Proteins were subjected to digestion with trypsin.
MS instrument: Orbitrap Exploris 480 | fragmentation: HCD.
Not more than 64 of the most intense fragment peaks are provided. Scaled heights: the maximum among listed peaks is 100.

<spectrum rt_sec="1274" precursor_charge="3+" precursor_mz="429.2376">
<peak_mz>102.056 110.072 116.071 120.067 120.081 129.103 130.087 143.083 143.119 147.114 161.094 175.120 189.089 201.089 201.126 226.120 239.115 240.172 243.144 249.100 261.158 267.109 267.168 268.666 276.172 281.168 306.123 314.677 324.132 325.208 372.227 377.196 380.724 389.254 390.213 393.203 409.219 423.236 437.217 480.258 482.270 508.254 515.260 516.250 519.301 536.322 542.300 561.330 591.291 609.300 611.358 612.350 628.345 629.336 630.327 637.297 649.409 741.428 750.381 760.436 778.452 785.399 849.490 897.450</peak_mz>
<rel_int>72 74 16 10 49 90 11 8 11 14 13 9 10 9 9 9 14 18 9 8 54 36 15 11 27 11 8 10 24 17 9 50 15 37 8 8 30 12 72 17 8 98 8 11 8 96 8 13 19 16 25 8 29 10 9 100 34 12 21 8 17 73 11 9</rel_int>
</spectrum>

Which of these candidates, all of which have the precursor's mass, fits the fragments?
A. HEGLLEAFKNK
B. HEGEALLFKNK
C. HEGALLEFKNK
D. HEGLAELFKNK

HEGLAELFKNK (D). Matched b and y ions per candidate: 11 for A, 12 for B, 11 for C and 16 for D.

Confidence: 99%
Peak identities:
637.30  b6
508.25  b5
536.32  y4
129.10  y1-18
110.07  imm(H)
102.06  imm(E)
437.22  b4
261.16  y2
120.08  imm(F)
389.25  y3
267.11  b2
649.41  y5
409.22  a4
276.17  FK internal
324.13  b3
750.38  b7
325.21  y5(2+)
480.26  a5
778.45  y6
609.30  a6
380.72  y6-18(2+)
239.12  a2
147.11  y1
423.24  precursor-18(3+)
130.09  y1-17
268.67  y4(2+)
849.49  y7
372.23  y3-17
897.45  b8
201.09  AE internal
519.30  y4-17
760.44  y6-18
249.10  b2-18
306.12  b3-18